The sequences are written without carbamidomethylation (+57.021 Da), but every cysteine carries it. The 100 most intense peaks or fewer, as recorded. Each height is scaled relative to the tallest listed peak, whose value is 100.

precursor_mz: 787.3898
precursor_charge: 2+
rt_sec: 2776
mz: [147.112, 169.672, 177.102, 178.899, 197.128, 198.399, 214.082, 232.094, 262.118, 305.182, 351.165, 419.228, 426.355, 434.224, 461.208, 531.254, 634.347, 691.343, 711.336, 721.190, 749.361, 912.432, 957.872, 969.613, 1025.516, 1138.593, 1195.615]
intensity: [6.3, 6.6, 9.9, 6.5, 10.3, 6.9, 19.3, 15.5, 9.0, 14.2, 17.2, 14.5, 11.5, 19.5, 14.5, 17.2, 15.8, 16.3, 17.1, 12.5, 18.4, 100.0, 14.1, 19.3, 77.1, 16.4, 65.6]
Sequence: SSGFGLIYDTVESAK [secure]
Modifications: none
Formula: C70H108N16O25
Precursor mass error: -1.3 ppm
Matched intensity: 72%
Bonds covered: 10 of 14
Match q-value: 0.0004
Identified fragments:
* 147.112 = y_1
* 214.082 = b_3-H2O
* 232.094 = b_3
* 262.118 = GFG internal
* 305.182 = y_3
* 434.224 = y_4
* 531.254 = b_6-H2O
* 634.347 = y_6
* 691.343 = y_13-H2O++
* 749.361 = y_7
* 912.432 = y_8
* 1025.516 = y_9
* 1138.593 = y_10
* 1195.615 = y_11

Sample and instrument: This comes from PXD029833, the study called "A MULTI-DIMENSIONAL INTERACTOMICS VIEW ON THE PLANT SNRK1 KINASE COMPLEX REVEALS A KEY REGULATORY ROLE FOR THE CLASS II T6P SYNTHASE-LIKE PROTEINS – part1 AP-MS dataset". Derived from Arabidopsis thaliana. GSrhino tag affinity purification on IgG magnetic beads from total protein extracts (some with DSP cross-linking or digitonin, or TAP), on-bead or in-solution Trypsin/Lys-C digestion, label-free LC-MS/MS on LTQ Orbitrap Velos or Q Exactive. The protease here was trypsin.